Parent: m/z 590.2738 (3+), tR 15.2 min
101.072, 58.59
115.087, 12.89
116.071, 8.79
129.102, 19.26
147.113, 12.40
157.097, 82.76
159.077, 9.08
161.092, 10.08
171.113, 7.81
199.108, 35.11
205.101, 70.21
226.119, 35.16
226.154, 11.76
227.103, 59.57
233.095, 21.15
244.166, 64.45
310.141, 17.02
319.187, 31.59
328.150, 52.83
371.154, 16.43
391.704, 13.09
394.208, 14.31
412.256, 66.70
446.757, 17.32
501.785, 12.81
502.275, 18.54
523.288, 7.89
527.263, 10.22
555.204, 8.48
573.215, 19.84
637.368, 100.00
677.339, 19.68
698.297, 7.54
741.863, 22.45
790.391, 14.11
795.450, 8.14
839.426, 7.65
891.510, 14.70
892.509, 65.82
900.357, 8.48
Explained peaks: 147.113 (y1 +K) | 244.166 (y2 +P) | 412.256 (y4 +PA) | 637.368 (y6 +PQ) | 319.187 (y6²⁺) | 839.426 (y8 +SD) | 233.095 (b2 +TM) | 129.102 (y1-H2O) | 226.154 (y2-H2O) | 523.288 (y5-NH3) | 205.101 (a2) | 310.141 (internal-PET-H2O) | 328.150 (internal-PET) | 371.154 (internal-PTGD) | 394.208 (internal-PQPA) | 573.215 (internal-PTGDSD) | 101.072 (Imm-Q)
Candidates, best first:
* TMPETPTGDSDPQPAPK (confidence 0.90)
Mods: none
Calculated monoisotopic mass: 1767.7985 Da
Mass error: +0.6 ppm
Share of listed intensity explained: 54%
Bond coverage: 6 of 16
Protein: Sperm protein associated with the nucleus on the X chromosome B1 (SPANXB1, Q9NS25)
Organism: Homo sapiens
Observed mass: 1767.800 Da

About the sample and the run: The sample was obtained from Homo sapiens. Recorded for this sample: material: ejaculated spermatozoa. The protease here was trypsin. Ion dissociation was performed by HCD.